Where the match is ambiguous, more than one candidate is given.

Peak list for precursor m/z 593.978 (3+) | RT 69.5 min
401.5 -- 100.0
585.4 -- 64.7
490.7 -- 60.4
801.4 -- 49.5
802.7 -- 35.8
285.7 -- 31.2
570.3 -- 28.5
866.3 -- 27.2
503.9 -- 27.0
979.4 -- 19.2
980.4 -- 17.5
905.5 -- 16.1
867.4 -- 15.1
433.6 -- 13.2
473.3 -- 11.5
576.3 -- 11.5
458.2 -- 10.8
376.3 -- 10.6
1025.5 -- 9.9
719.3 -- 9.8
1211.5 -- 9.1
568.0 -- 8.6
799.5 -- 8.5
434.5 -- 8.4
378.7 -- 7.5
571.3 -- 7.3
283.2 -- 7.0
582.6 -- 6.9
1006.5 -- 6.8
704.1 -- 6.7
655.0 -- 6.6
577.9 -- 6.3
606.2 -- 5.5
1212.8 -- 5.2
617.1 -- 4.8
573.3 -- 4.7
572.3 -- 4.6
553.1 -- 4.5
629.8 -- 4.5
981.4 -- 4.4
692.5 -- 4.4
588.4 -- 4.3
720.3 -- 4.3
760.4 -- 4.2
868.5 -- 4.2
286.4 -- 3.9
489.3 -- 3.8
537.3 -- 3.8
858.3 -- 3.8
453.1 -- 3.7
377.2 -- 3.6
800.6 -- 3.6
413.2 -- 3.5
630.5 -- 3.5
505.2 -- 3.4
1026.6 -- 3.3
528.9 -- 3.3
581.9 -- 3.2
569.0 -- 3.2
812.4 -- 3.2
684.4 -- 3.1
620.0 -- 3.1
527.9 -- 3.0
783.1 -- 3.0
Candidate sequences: {"(tmt)-MENDFLPSLELSR": "98%"}
Chemical formula: C75[13C]4H127N18[15N]O25S; Explained intensity: 42%; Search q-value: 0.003; From protein: Inositol polyphosphate 5-phosphatase OCRL (OCRL, Q01968); Species: Homo sapiens; Measured neutral mass: 1778.912 Da; Stretches of unproven order: M1-D4, P7-R13
Peak identities:
401.5 -- 100.0 y7²⁺
585.4 -- 64.7 ?
490.7 -- 60.4 b6²⁺
801.4 -- 49.5 y7
802.7 -- 35.8 ?
285.7 -- 31.2 ?
570.3 -- 28.5 ?
866.3 -- 27.2 b5
503.9 -- 27.0 ?
979.4 -- 19.2 b6
980.4 -- 17.5 ?
905.5 -- 16.1 ?
867.4 -- 15.1 b5 13C
433.6 -- 13.2 b5²⁺
473.3 -- 11.5 ?
576.3 -- 11.5 a3
458.2 -- 10.8 y8²⁺
376.3 -- 10.6 ?
1025.5 -- 9.9 ?
719.3 -- 9.8 b4
1211.5 -- 9.1 ?
568.0 -- 8.6 ?
799.5 -- 8.5 ?
434.5 -- 8.4 ?
378.7 -- 7.5 ?
571.3 -- 7.3 ?
283.2 -- 7.0 ?
582.6 -- 6.9 ?
1006.5 -- 6.8 ?
704.1 -- 6.7 ?
655.0 -- 6.6 ?
577.9 -- 6.3 ?
606.2 -- 5.5 ?
1212.8 -- 5.2 ?
617.1 -- 4.8 ?
573.3 -- 4.7 b8-H2O²⁺
572.3 -- 4.6 ?
553.1 -- 4.5 ?
629.8 -- 4.5 b9-H2O²⁺
981.4 -- 4.4 ?
692.5 -- 4.4 ?
588.4 -- 4.3 ?
720.3 -- 4.3 b4 13C
760.4 -- 4.2 ?
868.5 -- 4.2 ?
286.4 -- 3.9 ?
489.3 -- 3.8 ?
537.3 -- 3.8 ?
858.3 -- 3.8 ?
453.1 -- 3.7 ?
377.2 -- 3.6 ?
800.6 -- 3.6 ?
413.2 -- 3.5 ?
630.5 -- 3.5 ?
505.2 -- 3.4 ?
1026.6 -- 3.3 ?
528.9 -- 3.3 ?
581.9 -- 3.2 ?
569.0 -- 3.2 ?
812.4 -- 3.2 ?
684.4 -- 3.1 ?
620.0 -- 3.1 ?
527.9 -- 3.0 ?
783.1 -- 3.0 ?

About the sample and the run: Sample source (organism): Homo sapiens. Experimental condition: material: cells (streptavidin-enriched proximity-labeled proteins); genotype: doxycycline-inducible AT1R-APEX overexpression; extract: biotin-streptavidin enrichment; method: TMT multiplexed labeling, Orbitrap. The protease used was trypsin. The spectra were recorded with CID fragmentation. Fragments were measured at unit resolution, so match them within 0.5 m/z.